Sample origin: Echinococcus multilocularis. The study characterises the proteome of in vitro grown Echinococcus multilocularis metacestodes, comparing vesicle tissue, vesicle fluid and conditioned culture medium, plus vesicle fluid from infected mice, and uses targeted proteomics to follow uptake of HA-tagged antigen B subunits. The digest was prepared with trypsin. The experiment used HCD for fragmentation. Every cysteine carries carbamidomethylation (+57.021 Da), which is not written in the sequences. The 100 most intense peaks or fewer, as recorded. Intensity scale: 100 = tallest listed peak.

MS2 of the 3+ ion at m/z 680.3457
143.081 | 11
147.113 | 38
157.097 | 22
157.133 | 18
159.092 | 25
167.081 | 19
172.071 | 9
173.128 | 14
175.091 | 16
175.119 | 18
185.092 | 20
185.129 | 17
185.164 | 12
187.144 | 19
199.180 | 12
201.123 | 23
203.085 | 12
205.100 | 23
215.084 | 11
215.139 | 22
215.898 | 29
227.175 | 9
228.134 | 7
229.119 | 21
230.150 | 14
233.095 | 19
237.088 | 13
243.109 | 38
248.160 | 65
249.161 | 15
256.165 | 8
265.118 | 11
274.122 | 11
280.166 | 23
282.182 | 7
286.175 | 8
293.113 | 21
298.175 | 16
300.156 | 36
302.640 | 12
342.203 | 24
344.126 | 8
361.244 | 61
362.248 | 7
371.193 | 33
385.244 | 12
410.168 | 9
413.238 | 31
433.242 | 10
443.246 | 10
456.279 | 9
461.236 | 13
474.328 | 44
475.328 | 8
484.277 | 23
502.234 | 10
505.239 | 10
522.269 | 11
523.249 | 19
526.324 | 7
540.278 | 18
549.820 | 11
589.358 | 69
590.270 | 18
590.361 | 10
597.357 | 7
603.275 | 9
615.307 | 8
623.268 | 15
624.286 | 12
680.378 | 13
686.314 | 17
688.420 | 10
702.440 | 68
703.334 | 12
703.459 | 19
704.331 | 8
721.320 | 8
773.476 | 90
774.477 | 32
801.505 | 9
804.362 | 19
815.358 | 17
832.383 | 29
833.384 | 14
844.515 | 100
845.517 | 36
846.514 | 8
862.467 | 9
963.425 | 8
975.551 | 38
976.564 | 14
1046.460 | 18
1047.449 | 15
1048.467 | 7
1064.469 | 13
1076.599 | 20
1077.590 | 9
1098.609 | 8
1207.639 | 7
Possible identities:
1) AGNPSLYEMTMAALDILTK (prob. 0.99)
Modifications: none
Formula: C89H147N21O29S2
Mass error: +1.8 ppm
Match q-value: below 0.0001
Protein: Alkaline phosphatase (EmuJ_000393300, A0A068Y3P0)
Precursor neutral mass: 2038.015 Da
Stretches of unproven order: A1-N3, P4-L6
Annotation: 143.081: int(AA), 147.113: y1, 157.097: int(PS-CO), 157.133: int(AL-CO), 167.081: int(PS-H2O), 172.071: int(GN), 173.128: int(SL-CO), 175.091: int(MA-CO), 185.092: int(PS), 185.129: int(AL), 187.144: int(LT-CO), 199.180: int(IL-CO), 201.123: int(SL), 203.085: int(MA), 205.100: int(MT-CO), 215.084: int(MT-H2O), 215.139: int(LT), 227.175: int(IL), 229.119: int(LD), 230.150: y2-H2O, 233.095: int(MT), 243.109: b3, 248.160: y2, 249.161: y2 M+1, 256.165: int(AAL), 265.118: int(YE-CO), 274.122: int(MAA), 280.166: int(PSL-H2O), 286.175: y5-H2O 2+, 293.113: int(YE), 298.175: int(PSL), 300.156: int(ALD), 342.203: int(LDI), 361.244: y3, 362.248: y3 M+1, 371.193: int(AALD), 410.168: b5-NH3, 413.238: int(ALDI), 443.246: int(DILT), 461.236: int(PSLY), 474.328: y4, 475.328: y4 M+1, 522.269: b6-H2O, 523.249: b6-NH3, 540.278: b6, 589.358: y5, 590.361: y5 M+1, 686.314: b7-NH3, 702.440: y6, 703.334: b7, 704.331: b7 M+1, 721.320: int(PSLYEM), 773.476: y7, 774.477: y7 M+1, 815.358: b8-NH3, 832.383: b8, 833.384: b8 M+1, 844.515: y8, 845.517: y8 M+1, 846.514: y8 M+2, 963.425: b9, 975.551: y9, 1046.460: b10-H2O, 1047.449: b10-NH3, 1064.469: b10, 1076.599: y10, 1207.639: y11